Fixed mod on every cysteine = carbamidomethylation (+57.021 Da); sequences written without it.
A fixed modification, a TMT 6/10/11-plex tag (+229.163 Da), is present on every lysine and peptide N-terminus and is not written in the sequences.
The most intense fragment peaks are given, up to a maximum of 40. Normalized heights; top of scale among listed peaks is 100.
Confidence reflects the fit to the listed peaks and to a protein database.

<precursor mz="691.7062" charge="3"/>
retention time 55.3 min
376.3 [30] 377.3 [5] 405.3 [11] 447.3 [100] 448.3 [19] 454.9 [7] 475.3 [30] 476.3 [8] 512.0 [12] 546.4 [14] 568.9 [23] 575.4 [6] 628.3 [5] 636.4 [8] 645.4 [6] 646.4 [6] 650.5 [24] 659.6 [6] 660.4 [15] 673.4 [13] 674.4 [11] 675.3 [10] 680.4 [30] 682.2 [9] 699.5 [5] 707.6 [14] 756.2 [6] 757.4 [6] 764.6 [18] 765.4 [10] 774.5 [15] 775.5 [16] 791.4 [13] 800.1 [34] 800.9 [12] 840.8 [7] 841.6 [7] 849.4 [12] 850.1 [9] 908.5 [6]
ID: HHAAYVNNYNNAVK
Certainty: very high, 99%
Modifications: only the fixed ones
Chemical formula: C87[13C]8H143N25[15N]2O25
Calculated monoisotopic mass: 2072.0958 Da
Bond coverage: 11 of 13
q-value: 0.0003
Protein: Superoxide dismutase [Fe] (sodB, P18655)
Residues: 31-44
Organism: Synechococcus elongatus
Measured neutral mass: 2072.097 Da
Order not shown by the fragments: H1-A3
Marked peaks: b12²⁺ = 800.1 | y2 = 475.3 | y1 = 376.3 | b9²⁺ = 650.5 | b8²⁺ = 568.9 | b11²⁺ = 764.6 | y5 = 774.5 | y4 = 660.4 | b10²⁺ = 707.6 | y3 = 546.4 | b13²⁺ = 849.4 | b7²⁺ = 512.0 | b5²⁺ = 405.3 | b6²⁺ = 454.9 | b6 = 908.5 | b3 = 575.4 | y5-NH3 = 757.4 | b4 = 646.4 | y1+i = 377.3 | b4-H2O = 628.3

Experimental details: This sample is of Synechococcus elongatus PCC 7942 = FACHB-805 origin. Sample conditions: strain: PCC 7942; time: dawn; extract: insoluble pellet fraction. The proteins had been digested by trypsin. Spectra were acquired by CID fragmentation; the instrument was Orbitrap Fusion Lumos. The fragment scans are low resolution (about ±0.5 m/z).